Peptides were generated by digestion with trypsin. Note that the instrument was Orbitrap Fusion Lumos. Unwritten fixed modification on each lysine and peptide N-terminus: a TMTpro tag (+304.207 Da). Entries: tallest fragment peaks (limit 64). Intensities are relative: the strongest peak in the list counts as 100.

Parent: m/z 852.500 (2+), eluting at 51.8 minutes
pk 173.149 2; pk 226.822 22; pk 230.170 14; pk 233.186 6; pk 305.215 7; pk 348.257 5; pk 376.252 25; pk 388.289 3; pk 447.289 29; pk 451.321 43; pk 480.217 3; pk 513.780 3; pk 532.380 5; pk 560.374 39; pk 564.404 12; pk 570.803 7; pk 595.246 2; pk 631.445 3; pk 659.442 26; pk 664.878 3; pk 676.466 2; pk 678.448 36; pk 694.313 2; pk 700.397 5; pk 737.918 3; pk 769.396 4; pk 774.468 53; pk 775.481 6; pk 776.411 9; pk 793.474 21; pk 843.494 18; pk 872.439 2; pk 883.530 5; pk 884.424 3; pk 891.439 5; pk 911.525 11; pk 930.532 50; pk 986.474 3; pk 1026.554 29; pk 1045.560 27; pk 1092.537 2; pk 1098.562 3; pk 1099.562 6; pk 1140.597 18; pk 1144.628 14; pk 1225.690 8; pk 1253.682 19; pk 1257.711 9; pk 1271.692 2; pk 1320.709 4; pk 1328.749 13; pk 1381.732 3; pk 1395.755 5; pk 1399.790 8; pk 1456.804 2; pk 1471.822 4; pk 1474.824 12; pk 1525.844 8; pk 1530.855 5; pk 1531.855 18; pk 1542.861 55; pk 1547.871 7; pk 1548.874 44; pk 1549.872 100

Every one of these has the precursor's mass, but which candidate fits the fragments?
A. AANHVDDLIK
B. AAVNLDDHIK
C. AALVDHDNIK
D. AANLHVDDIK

C, i.e. AALVDHDNIK. Counting the matched b and y ions gives 10 for A, 10 for B, 21 for C and 10 for D.

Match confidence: high, 99%
Ion assignments: y1 = 451.321, y2 = 564.404, y3 = 678.448, y4 = 793.474, y5 = 930.532, y6 = 1045.560, y7 = 1144.628, y8 = 1257.711, y9 = 1328.749, y9++ = 664.878, b1 = 376.252, b2 = 447.289, b3 = 560.374, b4 = 659.442, b5 = 774.468, b6 = 911.525, b7 = 1026.554, b7++ = 513.780, b8 = 1140.597, b8++ = 570.803, b9 = 1253.682, a1 = 348.257, a3 = 532.380, a4 = 631.445, a6 = 883.530, a9 = 1225.690, parent-H2O++ = 843.494, internal-HDNI = 480.217, tag ion = 305.215